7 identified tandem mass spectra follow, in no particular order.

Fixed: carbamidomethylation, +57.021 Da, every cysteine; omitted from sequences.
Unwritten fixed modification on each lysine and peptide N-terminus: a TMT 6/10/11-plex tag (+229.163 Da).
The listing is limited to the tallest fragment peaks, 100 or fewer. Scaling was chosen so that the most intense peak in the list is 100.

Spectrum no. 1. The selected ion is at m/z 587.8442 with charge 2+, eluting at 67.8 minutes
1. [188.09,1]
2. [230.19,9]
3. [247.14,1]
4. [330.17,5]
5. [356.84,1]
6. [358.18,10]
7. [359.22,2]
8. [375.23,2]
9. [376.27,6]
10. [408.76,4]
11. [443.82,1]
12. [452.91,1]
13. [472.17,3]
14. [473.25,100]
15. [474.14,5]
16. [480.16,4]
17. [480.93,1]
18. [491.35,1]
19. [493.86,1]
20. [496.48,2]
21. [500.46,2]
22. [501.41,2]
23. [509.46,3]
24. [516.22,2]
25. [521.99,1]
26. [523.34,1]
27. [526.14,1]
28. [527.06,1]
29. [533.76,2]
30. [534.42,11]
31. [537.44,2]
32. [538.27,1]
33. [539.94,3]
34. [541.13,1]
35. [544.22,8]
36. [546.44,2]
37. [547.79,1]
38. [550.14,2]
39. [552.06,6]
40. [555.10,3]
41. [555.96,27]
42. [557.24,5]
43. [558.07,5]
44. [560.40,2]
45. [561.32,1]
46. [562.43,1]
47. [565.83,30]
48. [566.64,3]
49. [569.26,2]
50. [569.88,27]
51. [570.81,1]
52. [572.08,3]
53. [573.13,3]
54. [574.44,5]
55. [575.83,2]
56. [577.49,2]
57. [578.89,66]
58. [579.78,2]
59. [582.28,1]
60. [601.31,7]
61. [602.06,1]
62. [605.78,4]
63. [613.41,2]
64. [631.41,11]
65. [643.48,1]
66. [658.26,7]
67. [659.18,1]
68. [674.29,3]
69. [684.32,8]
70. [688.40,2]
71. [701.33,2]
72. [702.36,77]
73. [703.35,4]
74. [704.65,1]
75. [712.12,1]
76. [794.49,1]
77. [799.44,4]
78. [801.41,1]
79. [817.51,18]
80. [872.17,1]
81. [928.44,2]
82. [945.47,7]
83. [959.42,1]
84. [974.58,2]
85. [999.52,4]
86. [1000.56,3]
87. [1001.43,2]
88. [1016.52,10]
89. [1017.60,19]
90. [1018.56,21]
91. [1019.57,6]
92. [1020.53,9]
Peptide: QDAGTPK (99%)
Modified residues: only the fixed ones; Elemental formula: C45[13C]8H89N11[15N]2O16; Precursor mass error: -1.8 ppm
What each peak is: b2 or y2 = 473.25 | y5 or b5 = 702.36 | precursor-H2O(2+) = 578.89 | y6 = 817.51 | y4 = 631.41 | b1 = 358.18 | b3 = 544.22 | b4 = 601.31 | y1 = 376.27 | a1 = 330.17 | y3 = 574.44 | y4-H2O = 613.41 | a3 = 516.22

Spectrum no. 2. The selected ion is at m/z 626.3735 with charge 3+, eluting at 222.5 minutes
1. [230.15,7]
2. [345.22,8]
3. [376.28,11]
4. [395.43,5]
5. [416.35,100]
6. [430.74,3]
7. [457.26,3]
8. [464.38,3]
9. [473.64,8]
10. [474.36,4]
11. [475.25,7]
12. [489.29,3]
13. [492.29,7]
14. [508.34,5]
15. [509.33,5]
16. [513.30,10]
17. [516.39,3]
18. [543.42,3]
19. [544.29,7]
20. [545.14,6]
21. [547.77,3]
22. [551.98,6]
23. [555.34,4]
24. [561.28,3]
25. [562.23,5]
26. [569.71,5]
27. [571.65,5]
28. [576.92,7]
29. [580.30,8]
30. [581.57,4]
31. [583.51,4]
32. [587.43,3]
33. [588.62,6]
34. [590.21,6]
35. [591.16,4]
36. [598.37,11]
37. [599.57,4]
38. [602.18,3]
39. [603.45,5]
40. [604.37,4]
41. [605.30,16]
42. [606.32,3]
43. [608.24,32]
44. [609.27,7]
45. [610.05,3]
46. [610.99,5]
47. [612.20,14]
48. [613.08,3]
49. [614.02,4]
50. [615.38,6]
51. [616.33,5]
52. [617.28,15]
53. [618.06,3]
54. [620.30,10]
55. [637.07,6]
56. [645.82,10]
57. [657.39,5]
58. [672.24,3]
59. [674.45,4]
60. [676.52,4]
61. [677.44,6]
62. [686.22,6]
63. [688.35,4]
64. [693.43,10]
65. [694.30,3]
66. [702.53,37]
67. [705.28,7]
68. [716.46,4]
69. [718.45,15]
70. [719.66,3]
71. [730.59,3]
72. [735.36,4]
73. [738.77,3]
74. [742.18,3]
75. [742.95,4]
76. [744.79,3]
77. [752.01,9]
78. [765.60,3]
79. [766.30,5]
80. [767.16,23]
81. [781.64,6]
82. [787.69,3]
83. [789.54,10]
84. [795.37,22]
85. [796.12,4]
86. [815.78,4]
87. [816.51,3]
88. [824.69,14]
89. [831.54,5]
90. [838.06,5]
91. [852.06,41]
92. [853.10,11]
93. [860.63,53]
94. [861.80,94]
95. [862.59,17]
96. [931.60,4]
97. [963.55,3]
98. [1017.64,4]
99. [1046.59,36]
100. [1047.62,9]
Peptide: DFILAAADKWLR (99%)
Modified residues: only the fixed ones; Elemental formula: C83[13C]8H143N19[15N]2O21; Precursor mass error: +0.5 ppm
What each peak is: y4(2+) = 416.35 | b6 = 860.63 | b11(2+) = 852.06 | b9(2+) = 702.53 | b8 = 1046.59 | y11(2+) = 767.16 | b10(2+) = 795.37 | b3 = 605.30 | b4 = 718.45 | b5 = 789.54 | y10(2+) or b9-H2O(2+) = 693.43 | b8 isotope = 1047.62 | b1 = 345.22 | y8(2+) = 580.30 | b2 = 492.29 | y4 = 831.54 | y6 = 1017.64 | b7 = 931.60 | b3 isotope = 606.32

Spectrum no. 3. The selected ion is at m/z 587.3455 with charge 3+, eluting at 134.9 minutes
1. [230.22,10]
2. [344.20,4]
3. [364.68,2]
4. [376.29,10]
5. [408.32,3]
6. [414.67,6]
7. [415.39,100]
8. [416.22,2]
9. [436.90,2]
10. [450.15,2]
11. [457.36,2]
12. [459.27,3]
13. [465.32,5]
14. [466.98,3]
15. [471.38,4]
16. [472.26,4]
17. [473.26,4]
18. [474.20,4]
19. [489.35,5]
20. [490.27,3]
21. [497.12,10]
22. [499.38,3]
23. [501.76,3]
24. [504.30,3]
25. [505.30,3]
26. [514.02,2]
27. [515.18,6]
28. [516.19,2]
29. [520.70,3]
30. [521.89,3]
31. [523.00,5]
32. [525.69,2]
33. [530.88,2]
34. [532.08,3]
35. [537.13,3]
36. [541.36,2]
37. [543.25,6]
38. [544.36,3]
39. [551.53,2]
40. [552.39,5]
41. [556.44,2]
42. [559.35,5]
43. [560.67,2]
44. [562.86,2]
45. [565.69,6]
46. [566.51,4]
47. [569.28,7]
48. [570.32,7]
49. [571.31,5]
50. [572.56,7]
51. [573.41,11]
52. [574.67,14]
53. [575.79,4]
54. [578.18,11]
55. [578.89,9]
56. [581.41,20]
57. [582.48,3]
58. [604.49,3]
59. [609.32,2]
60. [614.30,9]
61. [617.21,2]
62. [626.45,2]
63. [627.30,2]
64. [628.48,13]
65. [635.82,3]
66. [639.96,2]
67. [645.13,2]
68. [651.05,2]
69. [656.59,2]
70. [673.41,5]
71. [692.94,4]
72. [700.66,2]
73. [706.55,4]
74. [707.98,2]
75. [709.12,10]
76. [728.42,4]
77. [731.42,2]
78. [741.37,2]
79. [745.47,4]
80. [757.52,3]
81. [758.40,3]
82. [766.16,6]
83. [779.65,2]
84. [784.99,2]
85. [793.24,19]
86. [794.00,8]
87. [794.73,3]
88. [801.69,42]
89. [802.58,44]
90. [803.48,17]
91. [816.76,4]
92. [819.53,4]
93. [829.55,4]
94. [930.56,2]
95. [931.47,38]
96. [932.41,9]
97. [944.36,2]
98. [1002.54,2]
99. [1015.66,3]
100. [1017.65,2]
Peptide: NAQAMADALLKR (99%)
Modified residues: only the fixed ones; Elemental formula: C70[13C]8H136N20[15N]2O21S; Precursor mass error: -1.9 ppm
What each peak is: b2 or y5(2+) = 415.39 | b7 = 931.47 | precursor-H2O(3+) = 581.41 | b11(2+) = 793.24 | y3-NH3 = 628.48 | y11(2+) = 709.12 | b7 isotope = 932.41 | b4 = 614.30 | b3 = 543.25 | b5 = 745.47 | b1 = 344.20 | y5 = 829.55 | y7 = 1015.66 | b8 = 1002.54

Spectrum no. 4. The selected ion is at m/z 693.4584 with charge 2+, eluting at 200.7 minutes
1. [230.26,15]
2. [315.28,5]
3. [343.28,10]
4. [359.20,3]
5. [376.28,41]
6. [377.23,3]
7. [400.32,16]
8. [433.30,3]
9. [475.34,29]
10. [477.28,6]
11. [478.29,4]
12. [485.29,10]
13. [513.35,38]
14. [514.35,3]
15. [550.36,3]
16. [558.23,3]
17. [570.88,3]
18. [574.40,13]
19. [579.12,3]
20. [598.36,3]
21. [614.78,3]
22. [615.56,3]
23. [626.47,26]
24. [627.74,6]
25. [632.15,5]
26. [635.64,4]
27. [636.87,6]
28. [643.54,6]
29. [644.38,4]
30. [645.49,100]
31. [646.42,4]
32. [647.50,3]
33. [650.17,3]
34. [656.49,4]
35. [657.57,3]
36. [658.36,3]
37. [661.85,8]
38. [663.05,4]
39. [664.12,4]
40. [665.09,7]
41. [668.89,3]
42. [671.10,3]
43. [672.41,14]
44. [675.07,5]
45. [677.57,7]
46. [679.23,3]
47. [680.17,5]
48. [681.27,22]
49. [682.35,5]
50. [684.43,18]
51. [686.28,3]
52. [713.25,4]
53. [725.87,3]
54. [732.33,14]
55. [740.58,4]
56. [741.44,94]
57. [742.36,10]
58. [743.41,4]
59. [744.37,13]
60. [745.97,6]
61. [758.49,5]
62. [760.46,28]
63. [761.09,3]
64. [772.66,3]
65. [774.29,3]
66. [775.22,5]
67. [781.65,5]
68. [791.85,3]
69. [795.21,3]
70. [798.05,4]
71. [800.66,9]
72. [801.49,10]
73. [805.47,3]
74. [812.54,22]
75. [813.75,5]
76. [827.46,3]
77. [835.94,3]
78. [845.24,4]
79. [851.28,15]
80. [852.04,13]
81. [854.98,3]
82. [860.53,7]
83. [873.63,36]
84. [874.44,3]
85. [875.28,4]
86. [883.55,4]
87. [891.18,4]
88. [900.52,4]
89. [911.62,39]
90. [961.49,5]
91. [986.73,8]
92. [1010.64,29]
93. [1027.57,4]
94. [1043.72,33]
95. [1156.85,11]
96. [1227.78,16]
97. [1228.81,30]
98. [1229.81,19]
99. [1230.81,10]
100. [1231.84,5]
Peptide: LGILDAVVK (99%)
Modified residues: only the fixed ones; Elemental formula: C59[13C]8H118N12[15N]2O16; Precursor mass error: -2.7 ppm
What each peak is: y4 = 645.49 | b5 = 741.44 | y1 = 376.28 | b7 = 911.62 | b3 = 513.35 | y6 = 873.63 | y8 = 1043.72 | b8 = 1010.64 | y2 = 475.34 | y5 = 760.46 | b4 = 626.47 | b6 = 812.54 | precursor-H2O(2+) = 684.43 | b2 = 400.32 | y3 = 574.40 | b5 isotope = 742.36 | b1 = 343.28 | a3 = 485.29 | y7 = 986.73 | a1 = 315.28 | a7 = 883.55 | y4 isotope = 646.42 | b3 isotope = 514.35 | y6 isotope = 874.44 | y1 isotope = 377.23

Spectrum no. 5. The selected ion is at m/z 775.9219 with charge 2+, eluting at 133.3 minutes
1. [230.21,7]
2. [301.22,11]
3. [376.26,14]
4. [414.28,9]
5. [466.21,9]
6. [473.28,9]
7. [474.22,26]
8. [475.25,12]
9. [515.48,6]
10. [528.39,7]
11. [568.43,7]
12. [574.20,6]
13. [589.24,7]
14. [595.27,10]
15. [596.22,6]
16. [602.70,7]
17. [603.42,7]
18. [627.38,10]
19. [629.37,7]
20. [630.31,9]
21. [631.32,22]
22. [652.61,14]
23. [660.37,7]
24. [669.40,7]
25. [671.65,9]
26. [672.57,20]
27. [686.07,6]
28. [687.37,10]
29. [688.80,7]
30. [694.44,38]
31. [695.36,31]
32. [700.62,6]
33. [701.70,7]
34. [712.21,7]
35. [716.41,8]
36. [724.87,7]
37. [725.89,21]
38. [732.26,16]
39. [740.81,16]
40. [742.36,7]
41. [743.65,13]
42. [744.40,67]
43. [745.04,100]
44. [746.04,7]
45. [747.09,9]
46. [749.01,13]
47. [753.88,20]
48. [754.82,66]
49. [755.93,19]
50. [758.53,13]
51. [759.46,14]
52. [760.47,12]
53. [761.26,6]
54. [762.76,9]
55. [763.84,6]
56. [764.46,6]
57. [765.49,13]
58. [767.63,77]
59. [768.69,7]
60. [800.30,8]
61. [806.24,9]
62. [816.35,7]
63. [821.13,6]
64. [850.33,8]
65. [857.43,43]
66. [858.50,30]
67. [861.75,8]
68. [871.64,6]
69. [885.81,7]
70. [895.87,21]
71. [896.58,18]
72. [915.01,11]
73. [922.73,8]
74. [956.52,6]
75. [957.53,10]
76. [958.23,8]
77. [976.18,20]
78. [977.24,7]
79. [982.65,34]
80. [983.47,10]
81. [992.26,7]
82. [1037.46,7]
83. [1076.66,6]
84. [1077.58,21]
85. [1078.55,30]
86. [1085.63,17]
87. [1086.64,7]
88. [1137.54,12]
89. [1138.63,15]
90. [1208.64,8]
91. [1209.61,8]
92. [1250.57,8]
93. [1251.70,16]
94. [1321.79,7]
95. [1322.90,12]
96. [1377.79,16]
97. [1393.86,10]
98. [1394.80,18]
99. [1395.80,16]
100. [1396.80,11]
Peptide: AITNLDVEQYR (99%)
Modified residues: only the fixed ones; Elemental formula: C65[13C]4H112N17[15N]O22; Precursor mass error: -0.7 ppm
What each peak is: b6 = 857.43 | y5 = 694.44 | b6 isotope = 858.50 | b8 = 1085.63 | y9 = 1137.54 | b1 = 301.22 | y4 = 595.27 | y3 = 466.21 | b2 = 414.28 | y10 = 1250.57 | b8 isotope = 1086.64 | b4 = 629.37 | b5 = 742.36 | b3 = 515.48 | b7 = 956.52

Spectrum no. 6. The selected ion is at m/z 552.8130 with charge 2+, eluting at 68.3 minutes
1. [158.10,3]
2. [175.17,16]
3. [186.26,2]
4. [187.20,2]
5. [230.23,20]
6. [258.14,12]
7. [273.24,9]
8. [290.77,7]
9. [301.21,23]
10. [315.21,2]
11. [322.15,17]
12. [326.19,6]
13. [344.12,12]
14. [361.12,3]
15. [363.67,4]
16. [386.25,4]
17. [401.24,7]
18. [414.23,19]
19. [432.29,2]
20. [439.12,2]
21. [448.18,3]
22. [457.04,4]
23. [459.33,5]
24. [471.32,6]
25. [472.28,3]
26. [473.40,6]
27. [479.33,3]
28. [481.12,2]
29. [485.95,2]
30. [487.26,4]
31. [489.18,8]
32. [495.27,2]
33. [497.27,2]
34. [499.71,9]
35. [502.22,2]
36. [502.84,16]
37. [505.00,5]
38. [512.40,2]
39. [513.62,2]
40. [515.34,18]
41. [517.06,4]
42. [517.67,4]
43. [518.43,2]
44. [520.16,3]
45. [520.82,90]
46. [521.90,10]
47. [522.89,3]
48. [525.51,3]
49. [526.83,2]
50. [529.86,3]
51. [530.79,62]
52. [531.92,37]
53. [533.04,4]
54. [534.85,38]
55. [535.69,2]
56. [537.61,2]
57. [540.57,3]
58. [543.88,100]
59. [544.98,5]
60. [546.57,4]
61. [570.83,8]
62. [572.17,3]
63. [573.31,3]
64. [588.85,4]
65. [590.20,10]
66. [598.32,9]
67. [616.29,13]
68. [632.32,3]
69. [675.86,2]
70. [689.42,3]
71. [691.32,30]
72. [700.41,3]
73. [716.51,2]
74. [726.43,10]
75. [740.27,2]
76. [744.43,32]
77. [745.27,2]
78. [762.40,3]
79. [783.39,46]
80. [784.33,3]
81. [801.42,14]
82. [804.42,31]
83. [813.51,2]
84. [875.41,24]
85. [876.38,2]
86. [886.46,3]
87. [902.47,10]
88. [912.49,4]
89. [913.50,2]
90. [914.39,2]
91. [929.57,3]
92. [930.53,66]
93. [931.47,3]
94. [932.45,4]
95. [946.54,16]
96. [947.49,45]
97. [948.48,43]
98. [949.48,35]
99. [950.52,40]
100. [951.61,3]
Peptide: ALTTQGER (99%)
Modified residues: only the fixed ones; Elemental formula: C43[13C]4H82N13[15N]O16; Precursor mass error: -2.1 ppm
What each peak is: precursor-H2O(2+) = 543.88 | b7 = 930.53 | b5 = 744.43 | y7 = 804.42 | y6 = 691.32 | b1 = 301.21 | b2 = 414.23 | b3 = 515.34 | y1 = 175.17 | b6 = 801.42 | b4 = 616.29 | y3-NH3 = 344.12 | a7 = 902.47 | b5-H2O = 726.43 | y5 = 590.20 | a1 = 273.24 | b4-H2O = 598.32 | y4 = 489.18 | a2 = 386.25 | a3 = 487.26 | b7-H2O = 912.49 | b7 isotope = 931.47 | y1-NH3 = 158.10 | y5-H2O = 572.17 | y3 = 361.12 | b5 isotope = 745.27 | b3-H2O = 497.27

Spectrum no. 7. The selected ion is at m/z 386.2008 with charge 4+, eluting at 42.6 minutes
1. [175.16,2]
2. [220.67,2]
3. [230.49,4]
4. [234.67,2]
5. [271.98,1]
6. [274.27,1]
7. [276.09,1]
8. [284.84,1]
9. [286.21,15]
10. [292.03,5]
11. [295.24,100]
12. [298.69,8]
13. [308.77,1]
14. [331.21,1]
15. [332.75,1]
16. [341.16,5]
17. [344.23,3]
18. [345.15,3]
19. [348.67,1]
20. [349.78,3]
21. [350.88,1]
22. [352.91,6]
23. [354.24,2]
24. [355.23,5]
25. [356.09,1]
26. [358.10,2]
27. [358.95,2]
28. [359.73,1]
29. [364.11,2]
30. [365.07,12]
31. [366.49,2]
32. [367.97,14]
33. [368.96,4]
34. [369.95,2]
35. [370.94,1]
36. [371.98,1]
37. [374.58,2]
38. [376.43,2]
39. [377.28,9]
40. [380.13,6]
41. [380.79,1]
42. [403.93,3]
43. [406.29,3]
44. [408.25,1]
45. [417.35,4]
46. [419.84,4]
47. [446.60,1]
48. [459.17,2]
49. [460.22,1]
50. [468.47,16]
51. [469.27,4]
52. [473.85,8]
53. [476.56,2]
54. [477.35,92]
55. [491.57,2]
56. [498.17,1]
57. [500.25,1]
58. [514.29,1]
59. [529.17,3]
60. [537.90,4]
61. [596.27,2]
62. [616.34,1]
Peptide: THQIEDERER (99%)
Modified residues: only the fixed ones; Elemental formula: C60[13C]4H105N20[15N]O23; Precursor mass error: -3.6 ppm
What each peak is: y4(2+) = 295.24 | b6(2+) = 477.35 | b2 or b6-H2O(2+) = 468.47 | y2-H2O = 286.21 | y7(2+) = 473.85 | y8(2+) = 537.90 | b5(2+) = 419.84 | y6(2+) = 417.35 | y1 = 175.16

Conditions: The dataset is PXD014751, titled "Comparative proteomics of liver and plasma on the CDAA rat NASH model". Derived from Rattus norvegicus. Recorded for this sample: strain: Han Wistar (RjHan:WI); time: 12 weeks on diet; diet: CDAA and CSAA animals mixed in one TMT plex. Peptides were generated by digestion with trypsin. Instrument: Orbitrap Fusion Lumos, CID. Low-resolution MS/MS; allow 0.5 m/z on fragment masses.